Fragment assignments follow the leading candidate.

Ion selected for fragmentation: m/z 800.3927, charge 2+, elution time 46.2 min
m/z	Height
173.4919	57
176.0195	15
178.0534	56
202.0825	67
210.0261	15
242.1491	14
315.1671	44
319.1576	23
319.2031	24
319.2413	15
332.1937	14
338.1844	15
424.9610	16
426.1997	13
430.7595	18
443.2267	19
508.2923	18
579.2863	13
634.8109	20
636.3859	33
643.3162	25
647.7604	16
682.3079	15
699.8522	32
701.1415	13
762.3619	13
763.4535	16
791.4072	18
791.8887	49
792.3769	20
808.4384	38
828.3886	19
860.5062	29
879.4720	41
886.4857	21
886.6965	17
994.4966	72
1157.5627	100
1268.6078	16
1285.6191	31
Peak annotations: 338.1844 [y(2) +YR] | 508.2923 [y(4) +GI] | 636.3859 [y(5) +K] | 808.4384 [y(7) +GD] | 879.4720 [y(8) +A] | 994.4966 [y(9) +D] | 1157.5627 [y(10) +Y] | 579.2863 [y(10) 2+] | 1285.6191 [y(11) +Q] | 643.3162 [y(11) 2+] | 699.8522 [y(12) 2+ +L] | 202.0825 [b(2) +SN] | 315.1671 [b(3) +L] | 443.2267 [b(4) +Q] | 791.4072 [y(7)-NH3] | 1268.6078 [y(11)-NH3] | 426.1997 [b(4)-NH3] | 791.8887 [precursor-NH3 2+] | 242.1491 [int LQ]
Sequence: SNLQYDAGDKGIYR
Reliability: 99%
Mods: none; Elemental formula: C69H106N20O24; Monoisotopic mass: 1598.7689 Da; Precursor error: +1.2 ppm; Share of listed intensity explained: 59%; Bonds covered: 9 of 13

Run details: Proteolysis was carried out with trypsin. Frag. method: HCD.